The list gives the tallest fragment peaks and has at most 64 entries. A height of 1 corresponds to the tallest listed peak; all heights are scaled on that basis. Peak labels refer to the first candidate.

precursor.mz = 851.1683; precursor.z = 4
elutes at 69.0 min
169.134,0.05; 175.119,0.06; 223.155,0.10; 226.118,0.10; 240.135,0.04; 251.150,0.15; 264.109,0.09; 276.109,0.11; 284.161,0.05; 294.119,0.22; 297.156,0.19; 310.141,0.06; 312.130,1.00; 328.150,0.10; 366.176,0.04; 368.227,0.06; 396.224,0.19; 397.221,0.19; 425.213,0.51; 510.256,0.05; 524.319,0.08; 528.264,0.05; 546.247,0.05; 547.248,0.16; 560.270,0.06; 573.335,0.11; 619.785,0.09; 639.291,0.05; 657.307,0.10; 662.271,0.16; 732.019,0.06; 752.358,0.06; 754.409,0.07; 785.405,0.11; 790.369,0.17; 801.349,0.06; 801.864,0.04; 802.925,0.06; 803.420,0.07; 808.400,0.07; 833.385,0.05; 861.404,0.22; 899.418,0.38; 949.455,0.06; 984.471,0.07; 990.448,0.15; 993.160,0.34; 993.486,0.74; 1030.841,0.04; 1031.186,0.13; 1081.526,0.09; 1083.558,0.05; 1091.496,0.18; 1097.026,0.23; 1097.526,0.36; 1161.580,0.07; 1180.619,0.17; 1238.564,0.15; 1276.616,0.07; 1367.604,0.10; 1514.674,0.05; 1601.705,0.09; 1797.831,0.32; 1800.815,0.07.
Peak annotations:
175.119 → y1
547.248 → y4
662.271 → y5
790.369 → y6
861.404 → y7
990.448 → y8
1091.496 → y9
546.247 → y9^2
1238.564 → y10
619.785 → y10^2
1367.604 → y11
1514.674 → y12
1601.705 → y13
801.349 → y13^2
1797.831 → y15
899.418 → y15^2
984.471 → y17^2
1097.026 → y19^2
993.160 → y26^3
1030.841 → y27^3
312.130 → b3
425.213 → b4
752.358 → b7
294.119 → b3-H2O
397.221 → a4
223.155 → int. HL-CO
226.118 → int. PQ
251.150 → int. HL
284.161 → int. PVS
297.156 → int. PQA
310.141 → int. PTE-H2O
328.150 → int. PTE
396.224 → int. PQAV
528.264 → int. PTEVT
560.270 → int. PVSFE
657.307 → int. PTEVTE
993.486 → y26^3 M+1
1097.526 → y19^2 M+1
Candidates:
  SSHLPTEVTEKPQAVPVSFEFTEAKDENER | almost certain, 99%
Modified residues: none; Chemical formula: C148H229N39O53; Calculated mass: 3400.6423 Da; Mass error: +0.5 ppm; Bonds covered: 17 of 29; Order taken from the database: S1-H3, P5-E7, V8-K11, P12-Q13, A14-V15, P16-V17, E27-E29

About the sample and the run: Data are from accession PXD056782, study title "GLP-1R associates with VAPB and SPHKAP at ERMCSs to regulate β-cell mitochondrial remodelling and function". The biological source of the sample is Rattus norvegicus. The protein sample was treated with trypsin for digestion. The fragmentation method was HCD, and the measurements were made on Q Exactive.